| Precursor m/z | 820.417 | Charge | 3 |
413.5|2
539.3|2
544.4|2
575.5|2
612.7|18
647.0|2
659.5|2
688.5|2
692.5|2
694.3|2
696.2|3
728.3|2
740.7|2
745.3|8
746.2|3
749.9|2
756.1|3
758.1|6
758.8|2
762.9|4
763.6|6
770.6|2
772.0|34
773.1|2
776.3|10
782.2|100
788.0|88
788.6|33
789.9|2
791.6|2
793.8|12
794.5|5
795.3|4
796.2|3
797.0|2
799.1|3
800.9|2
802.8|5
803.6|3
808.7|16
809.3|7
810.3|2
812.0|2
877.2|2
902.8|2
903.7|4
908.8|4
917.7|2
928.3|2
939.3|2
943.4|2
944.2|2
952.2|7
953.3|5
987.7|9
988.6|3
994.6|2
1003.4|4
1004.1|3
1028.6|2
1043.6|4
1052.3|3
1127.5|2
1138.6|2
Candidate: EGGLEASTKPVS(+79.97)PTAEHLSLTVR [fairly high]
Chemical formula: C102H172N29O39P | Monoisotopic mass: 2458.2105 Da | Bonds covered: 5 of 22 | Protein's organism: Mus musculus | Residues whose order the peaks leave open: E1-L4, A6-K9, P10-S12, P13-L18, S19-R23
Peak assignments: 575.5 (y5), 612.7 (y11²⁺), 793.8 (y14²⁺), 987.7 (y18²⁺), 1052.3 (y19²⁺), 1138.6 (b12-H3PO4), 745.3 (b8 or y13²⁺), 788.0 (parent-H3PO4³⁺)

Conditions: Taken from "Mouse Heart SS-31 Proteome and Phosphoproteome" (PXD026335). Organism of origin: Mus musculus. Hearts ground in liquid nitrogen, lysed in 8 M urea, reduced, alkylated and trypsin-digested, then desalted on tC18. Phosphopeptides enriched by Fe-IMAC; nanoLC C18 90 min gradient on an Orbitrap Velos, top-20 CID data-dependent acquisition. Sample details: material: heart; extract: phosphopeptide enrichment (Fe-IMAC); method: LTQ Orbitrap Velos, CID ion trap MS/MS. Cleaved with trypsin. The peptide ions were fragmented by CID. Expect fragment mass errors of up to 0.5 m/z.